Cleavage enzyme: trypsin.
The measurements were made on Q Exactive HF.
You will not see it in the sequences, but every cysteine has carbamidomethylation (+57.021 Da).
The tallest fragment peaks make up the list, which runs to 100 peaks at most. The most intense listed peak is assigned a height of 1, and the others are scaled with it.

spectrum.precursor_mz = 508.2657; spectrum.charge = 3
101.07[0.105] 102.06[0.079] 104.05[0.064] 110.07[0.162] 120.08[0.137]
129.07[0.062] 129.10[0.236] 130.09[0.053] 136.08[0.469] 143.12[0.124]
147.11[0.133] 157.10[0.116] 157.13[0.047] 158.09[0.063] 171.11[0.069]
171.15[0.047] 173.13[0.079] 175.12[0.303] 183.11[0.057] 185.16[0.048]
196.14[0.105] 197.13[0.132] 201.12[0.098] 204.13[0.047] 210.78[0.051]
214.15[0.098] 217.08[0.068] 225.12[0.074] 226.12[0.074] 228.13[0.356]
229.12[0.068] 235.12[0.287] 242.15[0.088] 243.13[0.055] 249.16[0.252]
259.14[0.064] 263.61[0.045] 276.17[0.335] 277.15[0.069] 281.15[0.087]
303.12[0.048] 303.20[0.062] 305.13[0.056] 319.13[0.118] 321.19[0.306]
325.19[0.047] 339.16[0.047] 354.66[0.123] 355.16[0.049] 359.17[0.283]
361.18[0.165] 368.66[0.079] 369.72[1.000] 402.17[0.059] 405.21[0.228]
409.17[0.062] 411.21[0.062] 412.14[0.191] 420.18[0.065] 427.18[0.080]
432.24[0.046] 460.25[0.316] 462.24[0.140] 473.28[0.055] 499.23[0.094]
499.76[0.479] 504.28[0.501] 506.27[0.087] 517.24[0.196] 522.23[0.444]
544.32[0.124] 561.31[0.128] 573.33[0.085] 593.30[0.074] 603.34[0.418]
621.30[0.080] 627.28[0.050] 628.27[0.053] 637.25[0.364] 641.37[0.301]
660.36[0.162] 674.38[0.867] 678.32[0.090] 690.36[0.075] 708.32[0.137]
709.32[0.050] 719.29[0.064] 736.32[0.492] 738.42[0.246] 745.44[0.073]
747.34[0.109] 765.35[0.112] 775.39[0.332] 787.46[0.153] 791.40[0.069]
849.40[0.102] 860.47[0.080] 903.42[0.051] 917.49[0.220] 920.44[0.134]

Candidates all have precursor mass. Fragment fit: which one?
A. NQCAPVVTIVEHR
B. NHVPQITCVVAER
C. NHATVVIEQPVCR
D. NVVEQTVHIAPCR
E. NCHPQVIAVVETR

(E)
Count the b and y ions that match: 1 for A, 2 for B, 1 for C, 1 for D and 14 for E.

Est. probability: 99%
Fragment assignments:
101.07,immonium Q
102.06,immonium E
110.07,immonium H
158.09,y1-NH3
175.12,y1
259.14,y2-NH3
276.17,y2
319.13,b5 2+
325.19,int PQV
368.66,b6 2+
405.21,y3
412.14,b3
462.24,int HPQV
504.28,y4
603.34,y5
637.25,b5
674.38,y6
708.32,a6
719.29,b6-NH3
736.32,b6
787.46,y7
849.40,b7
903.42,b8-NH3
920.44,b8